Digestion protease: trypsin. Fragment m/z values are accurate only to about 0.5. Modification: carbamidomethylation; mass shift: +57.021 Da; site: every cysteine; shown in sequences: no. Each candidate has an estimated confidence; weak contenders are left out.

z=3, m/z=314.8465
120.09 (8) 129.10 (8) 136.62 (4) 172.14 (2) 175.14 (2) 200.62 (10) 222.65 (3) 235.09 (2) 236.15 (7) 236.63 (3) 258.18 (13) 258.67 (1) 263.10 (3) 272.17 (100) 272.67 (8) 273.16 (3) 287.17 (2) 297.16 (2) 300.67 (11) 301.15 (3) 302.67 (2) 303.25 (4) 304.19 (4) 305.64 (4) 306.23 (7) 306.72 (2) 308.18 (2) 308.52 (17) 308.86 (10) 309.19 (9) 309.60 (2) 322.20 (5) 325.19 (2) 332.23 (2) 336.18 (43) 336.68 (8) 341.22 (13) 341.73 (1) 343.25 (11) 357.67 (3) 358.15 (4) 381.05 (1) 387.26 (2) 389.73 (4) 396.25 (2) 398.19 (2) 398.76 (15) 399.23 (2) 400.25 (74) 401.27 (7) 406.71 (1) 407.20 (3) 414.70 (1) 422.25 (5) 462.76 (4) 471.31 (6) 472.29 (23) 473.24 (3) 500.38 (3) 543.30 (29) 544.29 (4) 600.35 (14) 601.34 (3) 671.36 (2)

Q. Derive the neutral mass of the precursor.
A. 941.518 Da. Working: subtract the proton mass 1.00728 from the m/z, then multiply by 3.

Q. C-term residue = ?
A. Arginine (R)

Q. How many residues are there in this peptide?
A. A total of 9 residues.

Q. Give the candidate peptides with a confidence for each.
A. FRPAAGAPR
Assignment confidence: near certain

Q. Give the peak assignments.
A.
y4^2+: 200.62
y5^2+: 236.15
y2: 272.17
b6^2+: 300.67
b2: 304.19
p-H2O^3+: 308.86
b7^2+: 336.18
y3: 343.25
y4: 400.25
y5: 471.31
b4: 472.29
b4 M+1: 473.24
b5: 543.30
b5 M+1: 544.29
b6: 600.35
b6 M+1: 601.34
b7: 671.36